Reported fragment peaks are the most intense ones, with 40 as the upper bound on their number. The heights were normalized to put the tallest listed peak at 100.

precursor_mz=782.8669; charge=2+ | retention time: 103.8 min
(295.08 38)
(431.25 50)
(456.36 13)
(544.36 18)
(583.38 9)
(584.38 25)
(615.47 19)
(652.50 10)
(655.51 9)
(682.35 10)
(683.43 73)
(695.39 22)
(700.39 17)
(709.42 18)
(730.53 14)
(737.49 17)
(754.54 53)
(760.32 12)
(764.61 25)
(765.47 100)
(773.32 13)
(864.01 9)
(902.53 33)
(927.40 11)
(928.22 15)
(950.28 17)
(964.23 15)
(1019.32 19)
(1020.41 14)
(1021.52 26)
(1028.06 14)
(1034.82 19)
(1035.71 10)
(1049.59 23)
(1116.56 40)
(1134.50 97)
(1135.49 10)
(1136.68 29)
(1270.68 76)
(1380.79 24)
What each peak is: 295.08 y2, 431.25 y3, 544.36 y4, 615.47 y5, 709.42 b13++, 730.53 y6, 760.32 b7-H2O, 902.53 y8, 950.28 b9, 1021.52 b10, 1049.59 y9, 1116.56 b11-H2O, 1134.50 b11, 1135.49 b11 isotope, 1136.68 y10, 1270.68 b12, 1380.79 y12
ID: IADESFDGDALK(+8.01)FE
ID confidence: almost certain
Mods: a heavy SILAC label on K12
Theoretical neutral mass: 1563.7184 Da
Mass error: +0.5 ppm
Share of listed intensity explained: 51%
Bond coverage: 10 of 13
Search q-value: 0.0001
Stretches of unproven order: I1-A2, D3-E4, D7-G8

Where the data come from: The sample was prepared from Staphylococcus aureus subsp. aureus str. Newman. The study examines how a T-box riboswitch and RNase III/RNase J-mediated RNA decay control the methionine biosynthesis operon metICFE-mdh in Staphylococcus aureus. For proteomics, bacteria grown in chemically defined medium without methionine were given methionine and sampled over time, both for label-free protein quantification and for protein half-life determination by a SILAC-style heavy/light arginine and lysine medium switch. Proteins were cut into peptides with trypsin. Fragmented using CID. MS2 resolution: low (0.5 m/z tolerance).